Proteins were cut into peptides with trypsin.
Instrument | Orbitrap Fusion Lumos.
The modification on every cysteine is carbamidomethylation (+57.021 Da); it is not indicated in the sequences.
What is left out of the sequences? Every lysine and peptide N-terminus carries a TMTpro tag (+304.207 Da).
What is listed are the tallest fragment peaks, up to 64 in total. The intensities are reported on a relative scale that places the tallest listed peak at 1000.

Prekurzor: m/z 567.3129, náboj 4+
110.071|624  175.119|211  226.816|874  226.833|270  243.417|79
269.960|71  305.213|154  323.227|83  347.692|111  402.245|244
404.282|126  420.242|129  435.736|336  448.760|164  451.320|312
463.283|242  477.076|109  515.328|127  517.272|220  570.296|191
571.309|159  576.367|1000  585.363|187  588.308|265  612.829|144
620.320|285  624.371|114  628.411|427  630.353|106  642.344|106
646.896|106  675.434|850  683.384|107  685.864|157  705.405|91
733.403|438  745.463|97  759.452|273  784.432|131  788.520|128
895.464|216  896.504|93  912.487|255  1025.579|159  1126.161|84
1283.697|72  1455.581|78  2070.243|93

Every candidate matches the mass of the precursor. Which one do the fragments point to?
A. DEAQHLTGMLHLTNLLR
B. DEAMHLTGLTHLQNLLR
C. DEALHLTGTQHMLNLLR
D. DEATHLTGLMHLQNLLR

(C)

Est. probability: 98%
Annotated peaks: 110.071: Imm-H | 733.403: b4 | 628.411: y5 | 435.736: b5^2 | 620.320: b3 | 759.452: y6 | 175.119: y1 | 448.760: y7^2 | 571.309: b8^2 | 685.864: b10^2 | 305.213: cleaved tag | 612.829: b9-H2O^2 | 420.242: b1 | 515.328: y4 | 642.344: y11^2 | 896.504: y7 | 705.405: a4 | 1283.697: y11